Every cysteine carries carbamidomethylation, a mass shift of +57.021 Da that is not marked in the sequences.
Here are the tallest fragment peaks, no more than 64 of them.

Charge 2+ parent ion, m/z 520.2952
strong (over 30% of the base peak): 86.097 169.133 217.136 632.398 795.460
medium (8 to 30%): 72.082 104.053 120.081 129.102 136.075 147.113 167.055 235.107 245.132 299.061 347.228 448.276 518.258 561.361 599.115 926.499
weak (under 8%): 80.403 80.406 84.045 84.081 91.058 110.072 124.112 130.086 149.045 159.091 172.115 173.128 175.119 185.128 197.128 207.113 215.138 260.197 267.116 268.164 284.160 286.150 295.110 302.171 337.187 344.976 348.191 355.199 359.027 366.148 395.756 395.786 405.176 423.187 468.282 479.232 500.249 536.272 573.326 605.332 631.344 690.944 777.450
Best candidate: IMYAITSIK
Confidence: 99%
Modifications: none; Monoisotopic mass: 1038.5784 Da; Error: -2.4 ppm; Explained intensity: 65%; Bond coverage: 8 of 8; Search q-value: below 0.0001; Protein: Small ribosomal subunit protein uS13 (G4VH28); Neutral mass: 1038.576 Da; Order taken from the database: none
Peak annotations: 84.08 [imm. K-NH3], 86.10 [imm. L/I], 104.05 [imm. M], 129.10 [y1-H2O], 130.09 [y1-NH3], 136.08 [imm. Y], 147.11 [y1], 185.13 [int. AI], 197.13 [int. IT-H2O], 207.11 [int. YA-CO], 215.14 [int. IT], 217.14 [a2], 235.11 [int. YA], 245.13 [b2], 260.20 [y2], 267.12 [int. MY-CO], 284.16 [int. ITS-H2O], 295.11 [int. MY], 302.17 [int. ITS], 347.23 [y3], 348.19 [int. YAI], 366.15 [int. MYA], 448.28 [y4], 479.23 [b4], 561.36 [y5], 632.40 [y6], 777.45 [y7-H2O], 795.46 [y7], 926.50 [y8]

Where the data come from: The biological material was derived from Schistosoma mansoni. Recorded for this sample: material: esophageal fragment of adult worm; time: adult, 45 days after mouse infection. The sample was digested using trypsin. Acquisition was done on Q Exactive HF.